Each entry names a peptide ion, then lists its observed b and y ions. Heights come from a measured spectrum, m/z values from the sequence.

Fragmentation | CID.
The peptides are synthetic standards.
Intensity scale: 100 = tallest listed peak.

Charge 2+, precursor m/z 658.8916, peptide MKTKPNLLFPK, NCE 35
[244.166, 28] y2+
[260.143, 22] b2+
[293.673, 1] b5++
[309.205, 1] y5++
[350.694, 1] b6++
[361.190, 15] b3+
[366.226, 2] y6++
[391.234, 13] y3+
[407.236, 6] b7++
[414.753, 2] y7++
[463.778, 1] b8++
[478.800, 6] y8++
[489.285, 13] b4+
[504.318, 4] y4+
[529.324, 20] y9++
[537.312, 6] b9++
[585.839, 16] b10++
[586.338, 14] b5+
[593.371, 23] y10++
[617.402, 12] y5+
[700.381, 4] b6+
[731.445, 4] y6+
[813.465, 5] b7+
[828.498, 100] y7+
[926.549, 17] b8+
[956.593, 25] y8+
[1057.641, 68] y9+
[1073.618, 85] b9+
[1170.670, 8] b10+
[1185.735, 3] y10+

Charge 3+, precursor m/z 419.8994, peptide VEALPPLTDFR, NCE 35
[229.118, 100] b2+
[300.155, 17] b3+
[322.187, 45] y2+
[374.703, 3] y6++
[413.239, 10] b4+
[510.292, 7] b5+
[515.290, 7] y9++
[538.262, 14] y4+
[607.345, 3] b6+

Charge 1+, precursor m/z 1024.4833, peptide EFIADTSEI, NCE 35
[390.202, 1] b3+
[449.224, 3] y4+
[461.239, 4] b4+
[564.251, 9] y5+
[576.266, 7] b5+
[635.288, 18] y6+
[677.314, 25] b6+
[748.372, 13] y7+
[764.346, 19] b7+
[893.389, 100] b8+
[895.441, 5] y8+

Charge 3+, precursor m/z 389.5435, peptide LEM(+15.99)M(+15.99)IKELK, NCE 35
[130.602, 5] y2++
[147.113, 11] y1+
[243.134, 26] b2+
[260.197, 53] y2+
[454.217, 42] b7++
[462.748, 100] y7++
[510.759, 5] b8++
[517.334, 13] y4+
[527.270, 92] y8++
[537.205, 5] b4+
[650.289, 5] b5+
[778.384, 5] b6+

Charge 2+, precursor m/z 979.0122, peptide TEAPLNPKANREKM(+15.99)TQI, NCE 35
[626.314, 8] b6+
[636.339, 4] y5+
[666.359, 4] y11++
[723.367, 8] b7+
[725.394, 12] b13++
[798.912, 12] b14++
[828.448, 62] y14++
[849.436, 8] b15++
[863.967, 100] y15++
[913.465, 27] b16++
[921.482, 4] y7+
[922.499, 27] b9+
[1035.525, 8] y8+
[1036.542, 8] b10+
[1106.562, 15] y9+
[1192.643, 4] b11+
[1321.686, 8] b12+
[1331.710, 46] y11+
[1445.753, 4] y12+
[1449.781, 12] b13+

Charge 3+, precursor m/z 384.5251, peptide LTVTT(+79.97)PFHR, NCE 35
[175.119, 4] y1+
[215.139, 15] b2+
[278.653, 7] y4++
[312.178, 1] y2+
[369.160, 3] y5++
[419.684, 14] y6++
[469.218, 100] y7++
[519.742, 25] y8++
[556.299, 3] y4+

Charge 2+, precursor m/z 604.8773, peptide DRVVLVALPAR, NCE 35
[175.119, 1] y1+
[272.135, 3] b2+
[343.209, 3] y3+
[371.204, 1] b3+
[456.293, 3] y4+
[469.313, 1] y9++
[470.272, 1] b4+
[517.821, 4] b10++
[527.330, 10] y5+
[547.364, 100] y10++
[583.356, 7] b5+
[626.398, 7] y6+
[682.425, 4] b6+
[739.482, 9] y7+
[753.462, 5] b7+
[838.551, 11] y8+
[866.546, 12] b8+
[937.619, 12] y9+
[1034.636, 7] b10+

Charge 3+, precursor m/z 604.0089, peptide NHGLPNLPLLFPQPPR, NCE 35
[211.611, 1] b4++
[272.172, 1] y2+
[297.672, 13] y5++
[369.224, 16] y3+
[371.206, 7] y6++
[373.701, 6] b7++
[422.215, 16] b4+
[427.748, 1] y7++
[478.769, 26] b9++
[497.283, 4] y4+
[532.816, 43] y9++
[535.311, 92] b10++
[589.358, 2] y10++
[594.336, 100] y5+
[633.310, 2] b6+
[657.372, 4] b12++
[694.906, 2] y12++
[721.401, 26] b13++
[741.404, 52] y6+
[746.394, 24] b7+
[779.959, 2] y14++
[854.488, 12] y7+
[956.531, 8] b9+
[967.572, 4] y8+
[1064.625, 5] y9+
[1069.615, 8] b10+
[1216.684, 7] b11+

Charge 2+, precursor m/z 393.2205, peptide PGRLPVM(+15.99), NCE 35
[155.081, 1] b2+
[166.053, 72] y1+
[261.163, 9] b5++
[265.122, 5] y2+
[311.183, 41] b3+
[344.694, 2] y6++
[362.174, 56] y3+
[424.267, 17] b4+
[475.258, 4] y4+
[521.319, 4] b5+
[620.388, 100] b6+
[631.360, 4] y5+
[688.381, 18] y6+